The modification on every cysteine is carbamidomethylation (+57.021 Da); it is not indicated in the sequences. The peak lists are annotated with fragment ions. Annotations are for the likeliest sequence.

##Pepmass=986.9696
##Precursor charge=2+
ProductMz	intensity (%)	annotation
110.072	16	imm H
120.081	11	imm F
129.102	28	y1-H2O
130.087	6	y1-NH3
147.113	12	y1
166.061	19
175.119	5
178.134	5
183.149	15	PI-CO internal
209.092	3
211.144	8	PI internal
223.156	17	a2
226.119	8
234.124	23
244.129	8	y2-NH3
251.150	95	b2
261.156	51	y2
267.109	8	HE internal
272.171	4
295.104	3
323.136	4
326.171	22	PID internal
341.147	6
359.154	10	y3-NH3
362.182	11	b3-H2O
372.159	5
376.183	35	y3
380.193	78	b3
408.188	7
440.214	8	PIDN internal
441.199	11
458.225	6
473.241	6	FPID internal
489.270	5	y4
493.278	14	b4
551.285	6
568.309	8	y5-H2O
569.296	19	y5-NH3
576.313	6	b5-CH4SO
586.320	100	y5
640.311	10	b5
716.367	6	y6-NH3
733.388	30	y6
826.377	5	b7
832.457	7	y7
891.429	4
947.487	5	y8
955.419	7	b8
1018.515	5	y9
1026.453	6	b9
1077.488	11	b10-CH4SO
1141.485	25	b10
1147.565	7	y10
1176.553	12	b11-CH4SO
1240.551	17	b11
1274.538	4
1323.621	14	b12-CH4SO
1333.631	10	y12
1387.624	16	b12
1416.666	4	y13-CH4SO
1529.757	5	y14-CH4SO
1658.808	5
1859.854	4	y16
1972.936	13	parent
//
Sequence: LHELM[Oxidation]GEEADVFPIDNK, probability 99%
Formula: C86H133N21O30S
Calculated monoisotopic mass: 1971.9248 Da
Precursor error: -0.1 ppm
Explained intensity: 87%
Observed mass: 1971.925 Da
Stretches of unproven order: G6-E7

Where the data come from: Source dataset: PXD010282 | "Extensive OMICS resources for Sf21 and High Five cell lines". Organisms in this study: Spodoptera frugiperda and Trichoplusia ni. Protein cleavage by trypsin. These are deconvoluted peaks, so an ion of higher charge, the precursor included, can appear at its 1+ m/z.